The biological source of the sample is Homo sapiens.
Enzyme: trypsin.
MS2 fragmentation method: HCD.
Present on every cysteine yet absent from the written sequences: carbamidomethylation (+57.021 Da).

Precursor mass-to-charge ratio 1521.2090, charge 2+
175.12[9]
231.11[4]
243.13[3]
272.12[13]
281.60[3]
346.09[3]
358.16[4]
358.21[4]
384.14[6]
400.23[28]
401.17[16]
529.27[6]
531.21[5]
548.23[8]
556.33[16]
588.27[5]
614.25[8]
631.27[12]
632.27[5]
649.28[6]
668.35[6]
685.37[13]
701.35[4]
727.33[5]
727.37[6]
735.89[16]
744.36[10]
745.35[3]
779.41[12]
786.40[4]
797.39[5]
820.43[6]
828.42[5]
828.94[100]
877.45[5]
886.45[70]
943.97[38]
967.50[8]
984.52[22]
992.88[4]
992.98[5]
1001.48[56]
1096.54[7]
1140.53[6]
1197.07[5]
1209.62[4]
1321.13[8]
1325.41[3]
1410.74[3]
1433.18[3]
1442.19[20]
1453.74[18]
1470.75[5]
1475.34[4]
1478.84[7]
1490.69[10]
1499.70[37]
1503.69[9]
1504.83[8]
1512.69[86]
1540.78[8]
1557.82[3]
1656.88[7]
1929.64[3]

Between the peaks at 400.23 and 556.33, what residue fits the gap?
A gap of 156.10 fits arginine (R), residue mass 156.10.

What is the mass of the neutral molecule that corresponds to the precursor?
3040.403 Da, which is the difference m/z − 1.00728 multiplied by 2.

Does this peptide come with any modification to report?
Yes - carbamylation on the N-terminus.

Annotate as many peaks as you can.
y1 (175.12), y3 (400.23), y4 (556.33), y5 (685.37), y8 (984.52), y12(2+) (735.89), y13(2+) (779.41), y14 (1656.88), y14(2+) (828.94), y15(2+) (886.45), y16(2+) (943.97), y17(2+) (1001.48), y19(2+) (1140.53), y20(2+) (1197.07), y22(2+) (1321.13), y24(2+) (1442.19), b2 (272.12), b3 (401.17), b4 (548.23), b5 (649.28), y5-NH3 (668.35), y6-NH3 (797.39), y8-NH3 (967.50), y9-NH3 (1096.54), y10-NH3 (1209.62), y12-NH3 (1453.74), y12-NH3(2+) (727.37), y13-NH3 (1540.78), y14-NH3(2+) (820.43), y15-H2O(2+) (877.45), y24-H2O(2+) (1433.18), b5-H2O (631.27), b6-H2O (744.36), prec-NH3(2+) (1512.69), internal LE (243.13), internal DDD (346.09), internal PFL (358.21)

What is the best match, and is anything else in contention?
  [+43.0058]-DLEFTIYDDDDVSPFLEGLEERPQR (very strong, 99%)

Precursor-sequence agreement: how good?
The error is +3.2 ppm, given a calculated m/z of 1521.2042.

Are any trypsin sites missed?
Zero.

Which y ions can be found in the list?
y1, y3, y4, y5, y8, y12, y13, y14, y15, y16, y17, y19, y20, y22 and y24.

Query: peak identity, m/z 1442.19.
Peak m/z 1442.19 -> y24(2+): the last 24 residues (LEFTIYDDDDVSPFLEGLEERPQR), charge 2+.